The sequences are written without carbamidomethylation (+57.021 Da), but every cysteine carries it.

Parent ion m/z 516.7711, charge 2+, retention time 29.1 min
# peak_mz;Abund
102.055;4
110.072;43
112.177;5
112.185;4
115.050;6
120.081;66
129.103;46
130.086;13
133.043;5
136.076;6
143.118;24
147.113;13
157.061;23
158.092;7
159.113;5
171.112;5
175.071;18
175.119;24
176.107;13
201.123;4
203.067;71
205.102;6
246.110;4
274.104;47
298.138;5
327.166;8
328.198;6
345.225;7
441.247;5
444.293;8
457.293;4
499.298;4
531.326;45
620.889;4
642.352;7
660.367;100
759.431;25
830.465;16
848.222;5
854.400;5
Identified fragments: 175.119 y1 +R, 345.225 y3 +VA, 444.293 y4 +V, 531.326 y5 +S, 660.367 y6 +E, 759.431 y7 +V, 203.067 b2 +SD, 274.104 b3 +A, 158.092 y1-NH3, 328.198 y3-NH3, 642.352 y6-H2O, 175.071 a2, 246.110 a3, 143.118 internal AV-CO, 171.112 internal AV, 102.055 Imm-E
Call: SDAVESVVAR
How sure: confident, 99%
Modifications: none; Intensity explained: 56%; Backbone bonds with an ion: 7 of 9; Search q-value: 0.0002; Precursor neutral mass: 1031.528 Da

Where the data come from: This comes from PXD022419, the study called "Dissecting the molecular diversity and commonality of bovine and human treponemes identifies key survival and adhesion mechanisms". Conditions of this sample: organism: Treponema pedis; material: cell pellet. Proteolysis: trypsin. MS/MS acquired on Q Exactive.